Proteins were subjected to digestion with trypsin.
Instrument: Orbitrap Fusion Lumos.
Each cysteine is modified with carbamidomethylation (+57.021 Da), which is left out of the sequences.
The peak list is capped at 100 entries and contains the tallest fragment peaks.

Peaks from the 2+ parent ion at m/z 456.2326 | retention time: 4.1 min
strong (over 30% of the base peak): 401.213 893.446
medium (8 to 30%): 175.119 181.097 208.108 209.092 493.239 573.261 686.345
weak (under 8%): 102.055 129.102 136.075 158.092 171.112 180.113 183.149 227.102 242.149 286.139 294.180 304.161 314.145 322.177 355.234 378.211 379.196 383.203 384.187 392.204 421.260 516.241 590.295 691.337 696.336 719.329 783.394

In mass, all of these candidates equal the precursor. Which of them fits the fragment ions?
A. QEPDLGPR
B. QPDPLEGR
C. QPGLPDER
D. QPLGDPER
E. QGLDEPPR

QPLGDPER, choice D. b and y ions matched in the spectrum: 3 for A, 4 for B, 6 for C, 8 for D and 3 for E.

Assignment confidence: very strong
Fragment matches: 401.213 = y3+, 573.261 = y5+, 686.345 = y6+, 493.239 = b5-H2O+, 208.108 = b2-H2O+, 175.119 = y1+, 209.092 = b2-NH3+, 384.187 = y3-NH3+, 286.139 = int(LGD), 516.241 = y4+, 383.203 = y3-H2O+, 304.161 = y2+, 719.329 = b7-H2O+, 322.177 = b3-NH3+, 171.112 = int(LG), 783.394 = y7+, 227.102 = int(PE), 379.196 = b4-NH3+, 158.092 = y1-NH3+, 590.295 = b6-H2O+, 378.211 = b4-H2O+, 102.055 = Imm-E, 392.204 = y7++